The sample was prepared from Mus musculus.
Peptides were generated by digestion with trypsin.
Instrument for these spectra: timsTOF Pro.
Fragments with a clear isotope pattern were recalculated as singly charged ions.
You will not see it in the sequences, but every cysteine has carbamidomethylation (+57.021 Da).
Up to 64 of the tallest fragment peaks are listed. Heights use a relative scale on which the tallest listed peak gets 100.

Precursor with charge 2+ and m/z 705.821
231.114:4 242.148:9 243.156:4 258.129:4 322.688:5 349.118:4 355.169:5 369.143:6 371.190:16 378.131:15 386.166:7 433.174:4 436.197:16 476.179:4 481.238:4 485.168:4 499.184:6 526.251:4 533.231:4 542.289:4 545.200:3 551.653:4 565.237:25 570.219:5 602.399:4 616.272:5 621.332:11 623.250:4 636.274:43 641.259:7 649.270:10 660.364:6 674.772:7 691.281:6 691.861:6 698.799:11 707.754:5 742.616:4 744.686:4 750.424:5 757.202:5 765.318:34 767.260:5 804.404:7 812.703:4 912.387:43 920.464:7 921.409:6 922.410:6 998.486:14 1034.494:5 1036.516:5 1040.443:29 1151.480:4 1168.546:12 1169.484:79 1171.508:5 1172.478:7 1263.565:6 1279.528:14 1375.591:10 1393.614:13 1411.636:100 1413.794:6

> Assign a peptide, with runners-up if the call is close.
LQEQFEAETCR - confident

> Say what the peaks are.
242.148: b2 | 371.190: b3 | 386.166: int(QEQ) | 436.197: y3 | 481.238: b4-H2O | 533.231: int(QEQF) | 565.237: y4 | 636.274: y5 | 649.270: y10++ | 765.318: y6 | 912.387: y7 | 1040.443: y8 | 1151.480: y9-H2O | 1169.484: y9 | 1279.528: y10-H2O